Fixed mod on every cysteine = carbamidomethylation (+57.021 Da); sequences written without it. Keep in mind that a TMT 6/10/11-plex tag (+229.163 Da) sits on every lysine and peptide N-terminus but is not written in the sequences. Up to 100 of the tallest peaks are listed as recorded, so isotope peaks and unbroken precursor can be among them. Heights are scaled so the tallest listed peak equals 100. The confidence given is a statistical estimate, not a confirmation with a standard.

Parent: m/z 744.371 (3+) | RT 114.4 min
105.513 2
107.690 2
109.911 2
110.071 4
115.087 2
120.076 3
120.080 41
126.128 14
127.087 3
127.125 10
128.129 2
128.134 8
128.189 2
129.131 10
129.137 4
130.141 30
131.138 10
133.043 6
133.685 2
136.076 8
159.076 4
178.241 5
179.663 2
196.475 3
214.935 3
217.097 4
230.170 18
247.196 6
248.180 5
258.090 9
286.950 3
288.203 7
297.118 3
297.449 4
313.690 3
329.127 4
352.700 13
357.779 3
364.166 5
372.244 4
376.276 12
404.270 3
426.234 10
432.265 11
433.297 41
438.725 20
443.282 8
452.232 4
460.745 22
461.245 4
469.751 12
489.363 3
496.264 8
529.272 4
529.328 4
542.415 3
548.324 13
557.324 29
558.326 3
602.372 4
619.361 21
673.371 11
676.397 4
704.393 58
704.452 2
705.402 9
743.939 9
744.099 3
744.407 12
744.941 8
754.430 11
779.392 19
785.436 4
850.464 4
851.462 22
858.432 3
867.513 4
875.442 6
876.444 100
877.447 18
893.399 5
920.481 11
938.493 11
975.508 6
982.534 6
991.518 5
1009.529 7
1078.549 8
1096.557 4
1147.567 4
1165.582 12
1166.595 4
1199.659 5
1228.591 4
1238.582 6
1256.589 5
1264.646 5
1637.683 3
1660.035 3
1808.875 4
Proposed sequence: AAANFFSASCVPCADGK
Match confidence: confident
Other candidates: none close
PTMs: only the fixed ones
Formula: C91[13C]8H153N23[15N]2O29S2
Calculated monoisotopic mass: 2230.0917 Da
Matched intensity: 66%
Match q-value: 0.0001
Species: Felis catus
Precursor neutral mass: 2230.091 Da
Stretches of unproven order: A1-A2
Matched peaks: Imm-F = 120.080, tag reporter = 126.128, tag reporter = 127.125, tag reporter = 128.129, tag reporter = 128.134, tag reporter = 129.131, tag reporter = 129.137, tag reporter = 130.141, tag reporter = 131.138, Imm-C(cam) = 133.043, int SA = 159.076, cleaved tag = 230.170, int PC = 258.090, int PCA = 329.127, b2+ = 372.244, y1+ = 376.276, y2+ = 433.297, y6++ = 438.725, b3+ = 443.282, a4+ = 529.328, y3+ = 548.324, b4+ = 557.324, b4+ 13C = 558.326, y4+ = 619.361, a5+ = 676.397, b5+ = 704.393, b5+ 13C = 705.402, y5+ = 779.392, b6+ = 851.462, y6-H2O+ = 858.432, y6+ = 876.444, y6+ 13C = 877.447, b7-H2O+ = 920.481, b7+ = 938.493, y7+ = 975.508, b8-H2O+ = 991.518, b8+ = 1009.529, b9-H2O+ = 1078.549, b9+ = 1096.557, a10+ = 1228.591, b10-H2O+ = 1238.582, b10+ = 1256.589

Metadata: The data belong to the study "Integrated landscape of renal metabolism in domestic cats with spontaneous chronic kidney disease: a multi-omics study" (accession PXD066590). Sampled organism(s): Felis catus. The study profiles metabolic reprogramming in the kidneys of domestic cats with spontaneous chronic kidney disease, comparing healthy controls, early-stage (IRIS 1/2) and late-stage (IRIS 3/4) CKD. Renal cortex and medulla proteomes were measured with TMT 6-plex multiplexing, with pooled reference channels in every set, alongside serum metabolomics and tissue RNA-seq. Conditions of this sample: material: kidney medulla. The peptides result from digestion with trypsin. The mass spectrometer was Orbitrap Fusion Lumos.